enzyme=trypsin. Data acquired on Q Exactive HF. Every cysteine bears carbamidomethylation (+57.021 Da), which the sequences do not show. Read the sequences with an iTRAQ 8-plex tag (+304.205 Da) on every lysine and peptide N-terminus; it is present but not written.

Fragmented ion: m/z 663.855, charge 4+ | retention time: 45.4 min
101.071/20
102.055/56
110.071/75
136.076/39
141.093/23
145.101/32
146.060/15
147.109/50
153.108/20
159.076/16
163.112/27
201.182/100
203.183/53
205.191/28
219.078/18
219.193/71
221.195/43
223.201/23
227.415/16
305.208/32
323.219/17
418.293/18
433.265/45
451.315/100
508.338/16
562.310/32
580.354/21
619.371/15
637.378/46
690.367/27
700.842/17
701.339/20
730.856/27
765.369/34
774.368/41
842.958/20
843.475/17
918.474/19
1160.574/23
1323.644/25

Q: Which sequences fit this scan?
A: QEQIDNQYHSLLELGEK
Certainty: almost certain, 99%
Alternative assignments: none found

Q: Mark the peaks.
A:
mz,ion
451.315,y1
580.354,y2
637.378,y3
433.265,b1
562.310,b2
690.367,b3
918.474,b5
1160.574,b7
1323.644,b8
730.856,b9 2+
774.368,b10 2+
619.371,y3-H2O
765.369,b10-H2O 2+
101.071,imm Q
102.055,imm E
110.071,imm H
136.076,imm Y
305.208,tag ion

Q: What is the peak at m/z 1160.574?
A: Assignment for m/z 1160.574: b7, i.e. the first 7 residues (QEQIDNQ), charge 1+.

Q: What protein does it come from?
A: Spectrin alpha chain, non-erythrocytic 1 (A0A8C2SIL0), residues 1046 to 1062 (not unique: other genes encoding it, 1).

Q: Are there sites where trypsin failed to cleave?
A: No.